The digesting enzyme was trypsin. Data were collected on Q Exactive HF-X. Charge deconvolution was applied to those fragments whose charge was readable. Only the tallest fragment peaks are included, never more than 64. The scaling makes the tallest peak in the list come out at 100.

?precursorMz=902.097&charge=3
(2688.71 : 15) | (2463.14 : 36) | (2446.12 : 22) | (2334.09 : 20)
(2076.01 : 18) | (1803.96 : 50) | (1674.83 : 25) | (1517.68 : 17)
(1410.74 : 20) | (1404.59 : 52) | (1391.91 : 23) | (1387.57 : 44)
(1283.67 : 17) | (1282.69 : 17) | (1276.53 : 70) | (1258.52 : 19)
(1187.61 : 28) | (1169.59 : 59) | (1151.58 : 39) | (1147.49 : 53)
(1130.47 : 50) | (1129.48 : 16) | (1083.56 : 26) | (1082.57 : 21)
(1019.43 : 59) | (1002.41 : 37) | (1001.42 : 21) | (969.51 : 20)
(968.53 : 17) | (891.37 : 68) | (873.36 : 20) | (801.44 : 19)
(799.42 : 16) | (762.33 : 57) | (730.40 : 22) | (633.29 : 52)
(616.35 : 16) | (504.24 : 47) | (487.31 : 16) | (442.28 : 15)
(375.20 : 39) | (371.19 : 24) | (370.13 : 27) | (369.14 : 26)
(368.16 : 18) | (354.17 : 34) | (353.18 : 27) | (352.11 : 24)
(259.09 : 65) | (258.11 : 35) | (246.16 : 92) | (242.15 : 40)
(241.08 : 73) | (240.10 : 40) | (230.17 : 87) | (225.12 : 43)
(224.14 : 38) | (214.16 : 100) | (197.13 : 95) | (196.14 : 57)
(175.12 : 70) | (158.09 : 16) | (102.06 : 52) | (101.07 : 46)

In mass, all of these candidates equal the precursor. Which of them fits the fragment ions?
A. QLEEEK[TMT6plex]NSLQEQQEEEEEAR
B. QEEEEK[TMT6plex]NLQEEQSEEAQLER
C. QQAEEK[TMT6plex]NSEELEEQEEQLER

Answer: A

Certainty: 99%
Explained peaks: 101.07 (a1), 102.06 (imm E), 158.09 (y1-NH3), 175.12 (y1), 214.16 (a2), 224.14 (b2-H2O), 225.12 (b2-NH3), 230.17 (intact tag), 240.10 (internal-QE-H2O), 241.08 (internal-EE-H2O), 242.15 (b2), 246.16 (y2), 258.11 (internal-QE), 259.09 (internal-EE), 353.18 (b3-H2O), 354.17 (b3-NH3), 371.19 (b3), 375.20 (y3), 487.31 (internal-EK[TMT6plex]), 504.24 (y4), 616.35 (internal-EEK[TMT6plex]), 633.29 (y5), 762.33 (y6), 873.36 (y7-H2O), 891.37 (y7), 968.53 (b6-H2O), 969.51 (b6-NH3), 1001.42 (y8-H2O), 1002.41 (y8-NH3), 1019.43 (y8), 1082.57 (b7-H2O), 1083.56 (b7-NH3), 1129.48 (y9-H2O), 1130.47 (y9-NH3), 1147.49 (y9), 1169.59 (b8-H2O), 1187.61 (b8), 1258.52 (y10-H2O), 1276.53 (y10), 1282.69 (b9-H2O), 1283.67 (b9-NH3), 1387.57 (y11-NH3), 1404.59 (y11), 1410.74 (b10-H2O), 1517.68 (y12), 2076.01 (y15), 2334.09 (y17), 2446.12 (y18-NH3), 2463.14 (y18)